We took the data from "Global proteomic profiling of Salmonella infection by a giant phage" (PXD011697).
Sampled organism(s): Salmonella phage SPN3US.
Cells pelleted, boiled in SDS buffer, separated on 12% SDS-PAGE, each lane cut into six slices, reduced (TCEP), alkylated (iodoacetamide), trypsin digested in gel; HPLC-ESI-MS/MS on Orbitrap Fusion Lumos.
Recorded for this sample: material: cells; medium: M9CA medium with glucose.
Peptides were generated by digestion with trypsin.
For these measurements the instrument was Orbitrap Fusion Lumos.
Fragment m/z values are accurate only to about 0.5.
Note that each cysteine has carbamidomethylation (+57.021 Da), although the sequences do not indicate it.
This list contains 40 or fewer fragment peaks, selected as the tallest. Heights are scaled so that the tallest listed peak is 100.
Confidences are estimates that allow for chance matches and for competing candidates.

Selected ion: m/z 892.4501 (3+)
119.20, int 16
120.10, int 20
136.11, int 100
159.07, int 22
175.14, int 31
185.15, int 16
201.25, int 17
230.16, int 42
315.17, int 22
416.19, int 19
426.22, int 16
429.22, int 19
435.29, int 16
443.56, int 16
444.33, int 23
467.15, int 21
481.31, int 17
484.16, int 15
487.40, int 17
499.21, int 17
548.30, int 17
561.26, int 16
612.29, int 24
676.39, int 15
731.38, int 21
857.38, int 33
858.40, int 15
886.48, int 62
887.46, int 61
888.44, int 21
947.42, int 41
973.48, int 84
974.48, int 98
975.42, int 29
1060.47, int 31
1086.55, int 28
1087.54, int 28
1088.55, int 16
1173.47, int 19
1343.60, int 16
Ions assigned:
immonium F 120.10
immonium Y 136.11
immonium W 159.07
y1 175.14
b2 230.16
a3 315.17
a4 416.19
b4-H2O 426.22
y3 435.29
b4 444.33
y8 2+ 487.40
y4 548.30
y5 676.39
y7 886.48
y8 973.48
y9 1086.55
Proposed peptide: TQLTDNTWYTSDYISPLQLFIR (prob. 90%)
Elemental formula: C123H183N29O38; Mass error: +0.2 ppm; Intensity explained: 46%; Backbone bonds with an ion: 9 of 21; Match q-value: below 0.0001